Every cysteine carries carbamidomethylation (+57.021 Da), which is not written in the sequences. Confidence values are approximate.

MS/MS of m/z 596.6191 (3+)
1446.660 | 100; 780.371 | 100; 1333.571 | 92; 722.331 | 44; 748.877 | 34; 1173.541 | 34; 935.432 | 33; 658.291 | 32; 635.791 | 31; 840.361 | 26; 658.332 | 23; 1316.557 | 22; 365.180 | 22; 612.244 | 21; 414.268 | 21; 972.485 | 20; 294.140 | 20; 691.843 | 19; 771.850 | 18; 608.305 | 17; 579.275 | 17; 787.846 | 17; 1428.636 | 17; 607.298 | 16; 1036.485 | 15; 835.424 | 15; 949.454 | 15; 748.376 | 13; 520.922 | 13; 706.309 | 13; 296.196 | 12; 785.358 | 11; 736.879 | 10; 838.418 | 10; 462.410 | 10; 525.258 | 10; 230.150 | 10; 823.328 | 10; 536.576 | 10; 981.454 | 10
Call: EVILCHSNLDELAM(ox)K [99%]
Formula: C75H126N20O26S2; Theoretical neutral mass: 1786.8594 Da; Share of listed intensity explained: 56%; Backbone bonds with an ion: 8 of 14; Source protein: NLR family pyrin domain containing 14 (NLRP14, A0A3Q1LRH3); Residues: 680-694; Stretches of unproven order: E1-V2, N8-L9, D10-L12, A13-K15
Peak annotations:
365.180: y3
414.268: y4-CH4SO
658.332: y6-CH4SO
722.331: y6
748.376: y13-CH4SO^2
780.371: y13^2
935.432: b8-H2O
949.454: y8
972.485: y9-CH4SO
1036.485: y9
1173.541: y10
1333.571: y11
1428.636: y12-H2O
1446.660: y12

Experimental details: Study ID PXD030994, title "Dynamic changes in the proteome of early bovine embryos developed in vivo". The biological source of the sample is Bos taurus. The sample was digested using trypsin. Acquired on timsTOF Pro.